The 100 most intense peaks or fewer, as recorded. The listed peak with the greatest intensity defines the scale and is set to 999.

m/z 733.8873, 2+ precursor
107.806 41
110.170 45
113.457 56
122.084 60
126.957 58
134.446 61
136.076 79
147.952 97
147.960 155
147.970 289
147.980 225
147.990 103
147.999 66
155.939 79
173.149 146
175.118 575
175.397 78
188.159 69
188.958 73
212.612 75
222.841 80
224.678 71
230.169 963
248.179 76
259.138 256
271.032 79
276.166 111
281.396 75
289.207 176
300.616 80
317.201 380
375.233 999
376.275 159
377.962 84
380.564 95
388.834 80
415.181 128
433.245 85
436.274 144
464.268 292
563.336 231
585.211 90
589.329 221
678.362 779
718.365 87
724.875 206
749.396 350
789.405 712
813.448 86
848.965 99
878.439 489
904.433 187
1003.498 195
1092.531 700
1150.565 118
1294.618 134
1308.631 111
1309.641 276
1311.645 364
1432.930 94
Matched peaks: y1 = 175.12, y2 = 276.17, y3 = 375.23, y5 = 589.33, y6 = 718.37, y7 = 789.41, y8 = 904.43, y9 = 1003.50, y10 = 1150.57, b1 = 317.20, b2 = 464.27, b3 = 563.34, b4 = 678.36, b5 = 749.40, b6 = 878.44, b8 = 1092.53, y2-NH3 = 259.14, a1 = 289.21, a2 = 436.27, precursor-H2O^2+ = 724.88, VDAE internal = 415.18, whole tag = 230.17
Proposed peptides: {"(tmt)-SFVDAEVDVTR": 0.99}
Monoisotopic mass: 1465.7616 Da
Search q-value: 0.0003
Organism: Canis lupus
Order not shown by the fragments: V7-D8

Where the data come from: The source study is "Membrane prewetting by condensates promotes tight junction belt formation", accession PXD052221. Sample from Canis lupus familiaris. The sample: strain: MDCK-II. Enzyme: trypsin. MS/MS acquired on Orbitrap Fusion Lumos.